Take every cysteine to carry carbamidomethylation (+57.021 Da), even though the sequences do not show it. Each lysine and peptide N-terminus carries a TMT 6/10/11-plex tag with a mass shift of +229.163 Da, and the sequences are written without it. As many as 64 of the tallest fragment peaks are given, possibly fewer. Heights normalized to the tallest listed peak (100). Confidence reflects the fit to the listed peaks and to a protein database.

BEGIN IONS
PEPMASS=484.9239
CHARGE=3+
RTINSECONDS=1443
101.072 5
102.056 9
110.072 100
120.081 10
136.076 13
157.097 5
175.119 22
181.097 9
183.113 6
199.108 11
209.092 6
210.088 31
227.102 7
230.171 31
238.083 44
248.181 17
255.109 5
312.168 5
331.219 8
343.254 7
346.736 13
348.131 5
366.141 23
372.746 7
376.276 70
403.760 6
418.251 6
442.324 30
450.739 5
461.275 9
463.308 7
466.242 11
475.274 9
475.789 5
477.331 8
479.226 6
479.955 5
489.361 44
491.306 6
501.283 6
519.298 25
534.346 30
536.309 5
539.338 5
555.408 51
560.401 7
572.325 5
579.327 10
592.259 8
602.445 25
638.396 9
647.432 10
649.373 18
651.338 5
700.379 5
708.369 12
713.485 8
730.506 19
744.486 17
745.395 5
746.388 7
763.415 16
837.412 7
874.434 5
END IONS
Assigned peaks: 101.072 (imm. Q); 102.056 (imm. E); 136.076 (imm. Y); 175.119 (y1); 230.171 (tag ion); 418.251 (b2); 466.242 (y3); 491.306 (a3); 501.283 (b3-H2O); 519.298 (b3); 579.327 (y4); 708.369 (y5); 745.395 (b5); 837.412 (y6); 874.434 (b6)
Proposed peptide: STTPEELYQR
Match confidence: 0.90
PTMs: only the fixed ones
Formula: C60[13C]4H102N15[15N]O22
Calculated monoisotopic mass: 1451.7459 Da
Share of listed intensity explained: 18%
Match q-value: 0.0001
Protein: NBAS subunit of NRZ tethering complex (Nbas, F1M0U5)
Organism: Rattus norvegicus
Residues whose order the peaks leave open: S1-T2, Y8-Q9
Looks chimeric with: LVIHNDGTK/3 at m/z 485.63, with 376.276 (y1); 442.324 (b2); 534.346 (y3); 555.408 (b3); 649.373 (y4); 763.415 (y5)

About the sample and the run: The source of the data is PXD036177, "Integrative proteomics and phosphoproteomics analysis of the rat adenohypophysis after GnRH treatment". Taxon: Rattus norvegicus. Experimental condition: material: adenohypophysis; multiplexed conditions: negative control and GnRH (gonadorelin) treated. Proteins were cut into peptides with trypsin. The mass spectrometer used was Q Exactive HF, with HCD as the fragmentation method.